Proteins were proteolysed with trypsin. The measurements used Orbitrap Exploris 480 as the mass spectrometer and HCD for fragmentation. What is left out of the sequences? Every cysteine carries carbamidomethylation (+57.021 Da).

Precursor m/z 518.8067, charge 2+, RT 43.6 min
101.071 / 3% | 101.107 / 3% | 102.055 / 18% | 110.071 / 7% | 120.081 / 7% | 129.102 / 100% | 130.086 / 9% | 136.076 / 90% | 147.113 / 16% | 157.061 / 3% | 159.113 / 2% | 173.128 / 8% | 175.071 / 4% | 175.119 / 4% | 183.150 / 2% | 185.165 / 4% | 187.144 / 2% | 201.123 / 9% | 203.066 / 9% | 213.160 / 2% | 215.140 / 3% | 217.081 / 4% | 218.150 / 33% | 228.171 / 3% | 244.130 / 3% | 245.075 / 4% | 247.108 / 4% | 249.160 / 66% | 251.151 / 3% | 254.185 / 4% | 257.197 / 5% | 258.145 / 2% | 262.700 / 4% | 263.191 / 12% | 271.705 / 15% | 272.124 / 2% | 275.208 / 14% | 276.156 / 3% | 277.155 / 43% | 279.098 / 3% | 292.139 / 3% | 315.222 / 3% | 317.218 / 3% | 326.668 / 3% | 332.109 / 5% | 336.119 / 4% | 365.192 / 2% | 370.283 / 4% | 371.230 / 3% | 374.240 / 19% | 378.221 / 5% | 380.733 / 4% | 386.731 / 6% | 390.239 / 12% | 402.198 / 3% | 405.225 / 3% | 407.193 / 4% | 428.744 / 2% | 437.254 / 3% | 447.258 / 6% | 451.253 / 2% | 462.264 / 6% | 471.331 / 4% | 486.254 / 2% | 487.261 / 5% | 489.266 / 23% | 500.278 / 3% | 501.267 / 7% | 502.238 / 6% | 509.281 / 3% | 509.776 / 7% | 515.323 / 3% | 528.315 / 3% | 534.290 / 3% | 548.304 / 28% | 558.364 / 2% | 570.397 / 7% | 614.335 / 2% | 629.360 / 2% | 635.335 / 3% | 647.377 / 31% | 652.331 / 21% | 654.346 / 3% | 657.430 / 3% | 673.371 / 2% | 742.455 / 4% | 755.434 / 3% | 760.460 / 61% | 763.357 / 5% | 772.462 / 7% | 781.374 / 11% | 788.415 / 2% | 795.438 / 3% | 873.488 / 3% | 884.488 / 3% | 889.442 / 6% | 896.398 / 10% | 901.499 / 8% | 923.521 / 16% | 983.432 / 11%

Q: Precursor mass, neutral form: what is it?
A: 1035.599 Da, where the mass equals 2 times (m/z − 1.00728).

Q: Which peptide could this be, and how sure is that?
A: {"LYLVTGDKK": "99%"}

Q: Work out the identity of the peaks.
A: 101.107 = imm(K), 129.102 = y_1-H2O+, 130.086 = y_1-NH3+, 136.076 = imm(Y), 147.113 = y_1+, 173.128 = internal VT-CO, 185.165 = internal LV-CO, 201.123 = internal VT, 213.160 = internal LV, 244.130 = internal DK, 249.160 = a_2+, 257.197 = y_2-H2O+, 258.145 = internal VTG, 275.208 = y_2+, 277.155 = b_2+, 371.230 = internal LVTG, 380.733 = y_7++, 390.239 = b_3+, 402.198 = internal TGDK, 447.258 = y_4+, 462.264 = y_8++, 548.304 = y_5+, 629.360 = b_6-H2O+, 647.377 = b_6+, 760.460 = y_7+, 923.521 = y_8+

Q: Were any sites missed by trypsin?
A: 1, on the C-terminal side of K8.